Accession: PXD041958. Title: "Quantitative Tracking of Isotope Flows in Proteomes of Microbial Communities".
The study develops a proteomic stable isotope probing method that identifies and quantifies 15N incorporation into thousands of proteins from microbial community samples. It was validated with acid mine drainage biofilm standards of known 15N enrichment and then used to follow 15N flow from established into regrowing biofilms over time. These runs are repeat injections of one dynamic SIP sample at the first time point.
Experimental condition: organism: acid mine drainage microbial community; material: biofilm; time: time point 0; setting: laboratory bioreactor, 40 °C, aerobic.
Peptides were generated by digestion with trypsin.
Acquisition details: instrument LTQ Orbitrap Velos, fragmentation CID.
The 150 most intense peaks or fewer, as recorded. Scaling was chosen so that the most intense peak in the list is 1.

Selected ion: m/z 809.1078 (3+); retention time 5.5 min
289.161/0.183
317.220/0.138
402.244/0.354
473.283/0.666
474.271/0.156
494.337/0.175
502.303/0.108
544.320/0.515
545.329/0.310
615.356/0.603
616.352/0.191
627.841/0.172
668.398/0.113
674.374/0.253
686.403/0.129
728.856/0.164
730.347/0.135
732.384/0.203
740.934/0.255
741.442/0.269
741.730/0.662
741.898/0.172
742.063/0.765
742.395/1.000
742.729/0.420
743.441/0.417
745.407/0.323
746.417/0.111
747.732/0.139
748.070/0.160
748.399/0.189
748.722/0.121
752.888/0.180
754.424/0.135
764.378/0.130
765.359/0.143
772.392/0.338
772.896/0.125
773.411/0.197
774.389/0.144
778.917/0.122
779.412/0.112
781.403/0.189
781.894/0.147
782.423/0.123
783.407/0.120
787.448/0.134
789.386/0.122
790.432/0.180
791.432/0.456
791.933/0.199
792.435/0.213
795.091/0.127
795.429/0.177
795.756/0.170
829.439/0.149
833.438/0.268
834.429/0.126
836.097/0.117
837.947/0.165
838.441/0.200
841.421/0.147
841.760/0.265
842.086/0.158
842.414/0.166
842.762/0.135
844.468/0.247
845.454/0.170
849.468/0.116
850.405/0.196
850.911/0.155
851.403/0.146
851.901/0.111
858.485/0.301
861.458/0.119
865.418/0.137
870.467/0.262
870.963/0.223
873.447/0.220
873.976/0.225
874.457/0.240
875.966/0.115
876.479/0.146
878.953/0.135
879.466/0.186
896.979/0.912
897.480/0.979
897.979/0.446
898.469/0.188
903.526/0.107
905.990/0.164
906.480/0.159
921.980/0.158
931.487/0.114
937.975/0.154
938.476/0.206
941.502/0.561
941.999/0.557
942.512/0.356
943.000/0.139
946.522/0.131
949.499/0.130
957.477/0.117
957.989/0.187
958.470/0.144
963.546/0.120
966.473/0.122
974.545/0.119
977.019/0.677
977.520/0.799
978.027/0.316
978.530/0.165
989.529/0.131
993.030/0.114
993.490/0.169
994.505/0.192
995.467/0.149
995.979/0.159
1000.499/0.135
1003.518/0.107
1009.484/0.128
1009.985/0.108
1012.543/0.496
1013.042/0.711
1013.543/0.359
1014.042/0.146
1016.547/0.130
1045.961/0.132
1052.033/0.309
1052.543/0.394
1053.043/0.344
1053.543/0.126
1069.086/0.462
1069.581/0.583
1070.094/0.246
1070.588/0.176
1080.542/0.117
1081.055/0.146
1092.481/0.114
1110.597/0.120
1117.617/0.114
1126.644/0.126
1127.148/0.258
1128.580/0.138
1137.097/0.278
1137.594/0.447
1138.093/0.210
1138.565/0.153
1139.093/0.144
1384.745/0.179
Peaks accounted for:
y2 +NR 289.161
y3 +I 402.244
y4 +A 473.283
y5 +A 544.320
y6 +A 615.356
y7 +A 686.403
y8 +T 787.448
y9 +G 844.468
y18++ 879.466
y23+++ 747.732
b5 494.337
b7 +SS 668.398
y18-H2O++ 870.467
y20-H2O++ 957.477
y20-NH3++ 957.989
y23+++ M+1 748.070
y23+++ M+2 748.399
y18-H2O++ M+1 870.963
Suggested sequence: IAPLVSSGGLDMLVEVGTAAAAINR (strong)
Calculated monoisotopic mass: 2424.3046 Da | Share of listed intensity explained: 13% | Cleavages seen: 11 of 24 | Observed mass: 2424.302 Da | Order not shown by the fragments: I1-A2, P3-V5, G8-V16, N24-R25